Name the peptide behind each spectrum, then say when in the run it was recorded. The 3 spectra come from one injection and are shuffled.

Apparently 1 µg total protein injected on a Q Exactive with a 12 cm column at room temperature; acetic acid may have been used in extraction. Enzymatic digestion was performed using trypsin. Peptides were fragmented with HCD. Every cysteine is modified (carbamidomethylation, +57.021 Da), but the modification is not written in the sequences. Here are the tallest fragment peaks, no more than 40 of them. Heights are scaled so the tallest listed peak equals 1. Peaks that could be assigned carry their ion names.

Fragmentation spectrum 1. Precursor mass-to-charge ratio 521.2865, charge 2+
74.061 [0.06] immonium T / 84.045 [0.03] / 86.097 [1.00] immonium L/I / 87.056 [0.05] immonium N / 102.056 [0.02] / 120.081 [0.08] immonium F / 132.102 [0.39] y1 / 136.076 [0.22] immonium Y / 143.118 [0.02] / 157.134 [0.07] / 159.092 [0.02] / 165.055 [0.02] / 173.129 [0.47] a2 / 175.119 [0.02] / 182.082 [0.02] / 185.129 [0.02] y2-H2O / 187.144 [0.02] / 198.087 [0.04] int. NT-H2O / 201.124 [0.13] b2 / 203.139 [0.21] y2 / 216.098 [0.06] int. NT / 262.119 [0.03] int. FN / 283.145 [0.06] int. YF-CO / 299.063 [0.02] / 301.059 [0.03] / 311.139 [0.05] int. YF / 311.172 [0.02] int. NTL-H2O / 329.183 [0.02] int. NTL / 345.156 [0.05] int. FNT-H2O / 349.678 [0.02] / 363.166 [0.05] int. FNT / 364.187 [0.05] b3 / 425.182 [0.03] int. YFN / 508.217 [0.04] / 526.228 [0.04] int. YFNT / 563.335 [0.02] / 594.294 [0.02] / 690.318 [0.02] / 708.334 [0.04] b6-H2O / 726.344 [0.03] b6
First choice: SIYFNTLAL
Assignment confidence: 98%
RT: 70.9 min

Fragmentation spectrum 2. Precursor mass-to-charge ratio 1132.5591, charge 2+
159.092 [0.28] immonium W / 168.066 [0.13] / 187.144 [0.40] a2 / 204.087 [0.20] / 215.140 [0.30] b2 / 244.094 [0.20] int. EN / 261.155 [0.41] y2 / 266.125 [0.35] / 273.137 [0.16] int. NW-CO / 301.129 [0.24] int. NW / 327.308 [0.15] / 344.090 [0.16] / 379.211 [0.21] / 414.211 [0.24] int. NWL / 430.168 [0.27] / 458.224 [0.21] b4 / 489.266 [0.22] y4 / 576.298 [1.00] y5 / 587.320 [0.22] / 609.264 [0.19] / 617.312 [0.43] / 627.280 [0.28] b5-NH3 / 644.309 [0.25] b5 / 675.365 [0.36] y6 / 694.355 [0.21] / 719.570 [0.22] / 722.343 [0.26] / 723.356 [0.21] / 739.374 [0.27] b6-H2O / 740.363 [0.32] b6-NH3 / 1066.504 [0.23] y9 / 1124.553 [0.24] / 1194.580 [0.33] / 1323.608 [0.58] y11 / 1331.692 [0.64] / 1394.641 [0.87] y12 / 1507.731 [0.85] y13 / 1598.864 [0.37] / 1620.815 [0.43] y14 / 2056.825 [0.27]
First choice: TLENWLLAEQDFEVSVENK
Assignment confidence: 99%
RT: 80.1 min

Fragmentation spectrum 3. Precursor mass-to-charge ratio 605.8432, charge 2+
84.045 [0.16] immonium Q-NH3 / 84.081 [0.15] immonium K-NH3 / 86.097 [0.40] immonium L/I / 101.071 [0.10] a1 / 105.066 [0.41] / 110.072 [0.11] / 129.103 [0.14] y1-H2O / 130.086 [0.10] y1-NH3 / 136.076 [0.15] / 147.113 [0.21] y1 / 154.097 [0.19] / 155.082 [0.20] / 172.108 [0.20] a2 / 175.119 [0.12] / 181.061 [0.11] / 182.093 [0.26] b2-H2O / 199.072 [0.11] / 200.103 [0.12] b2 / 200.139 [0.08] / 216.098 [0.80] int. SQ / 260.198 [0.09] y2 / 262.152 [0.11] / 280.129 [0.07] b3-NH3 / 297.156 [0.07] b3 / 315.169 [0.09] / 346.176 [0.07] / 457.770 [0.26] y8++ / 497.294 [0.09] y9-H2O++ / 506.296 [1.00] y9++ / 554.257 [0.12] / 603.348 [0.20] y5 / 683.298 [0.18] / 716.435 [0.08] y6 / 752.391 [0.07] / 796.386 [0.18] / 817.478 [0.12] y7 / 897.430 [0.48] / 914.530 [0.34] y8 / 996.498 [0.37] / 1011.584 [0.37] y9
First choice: QAPPTISQQLK
Assignment confidence: 99%
RT: 24.5 min